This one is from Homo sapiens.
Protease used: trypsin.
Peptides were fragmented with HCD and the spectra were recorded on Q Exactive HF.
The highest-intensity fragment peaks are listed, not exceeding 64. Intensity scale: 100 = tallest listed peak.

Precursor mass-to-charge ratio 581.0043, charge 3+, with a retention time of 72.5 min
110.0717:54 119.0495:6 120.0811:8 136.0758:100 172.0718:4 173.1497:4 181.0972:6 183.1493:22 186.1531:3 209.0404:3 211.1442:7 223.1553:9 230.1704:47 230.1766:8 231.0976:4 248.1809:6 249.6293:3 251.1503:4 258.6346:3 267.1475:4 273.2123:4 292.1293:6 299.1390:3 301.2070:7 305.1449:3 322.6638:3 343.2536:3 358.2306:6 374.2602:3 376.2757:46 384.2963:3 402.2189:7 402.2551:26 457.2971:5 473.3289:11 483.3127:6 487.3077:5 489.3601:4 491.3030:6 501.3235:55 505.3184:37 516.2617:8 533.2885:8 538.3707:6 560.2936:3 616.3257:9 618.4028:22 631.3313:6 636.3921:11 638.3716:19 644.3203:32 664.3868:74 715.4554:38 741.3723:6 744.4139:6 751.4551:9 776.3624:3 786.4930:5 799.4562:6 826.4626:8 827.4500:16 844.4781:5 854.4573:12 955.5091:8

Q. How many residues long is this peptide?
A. 11 residues long.

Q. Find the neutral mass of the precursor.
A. (m/z − 1.00728) × 3 = 1739.991 Da.

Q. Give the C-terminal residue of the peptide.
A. Lysine (K).

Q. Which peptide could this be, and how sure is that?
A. [TMT6plex]-ATVYYQAPLEK[TMT6plex] (high, 99%)

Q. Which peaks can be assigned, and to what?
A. [(136.0758, "imm(Y)"), (664.3868, "b4"), (501.3235, "b3"), (230.1704, "intact tag"), (376.2757, "y1"), (715.4554, "y4"), (505.3184, "y2"), (402.2551, "b2"), (183.1493, "int(PL-CO)"), (618.4028, "y3"), (827.4500, "b5"), (636.3921, "a4"), (473.3289, "a3"), (955.5091, "b6"), (301.2070, "b1"), (211.1442, "int(PL)"), (292.1293, "int(YQ)"), (799.4562, "a5"), (358.2306, "y4^2"), (483.3127, "b3-H2O"), (786.4930, "y5"), (487.3077, "y2-H2O"), (273.2123, "a1"), (374.2602, "a2")]

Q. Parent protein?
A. ATPase family AAA domain-containing protein 2 (ATAD2, Q6PL18), residues 301 to 311.

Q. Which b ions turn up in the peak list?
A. b1, b2, b3, b4, b5 and b6.

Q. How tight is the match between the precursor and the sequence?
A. Expected m/z 581.0027; deviation +2.7 ppm.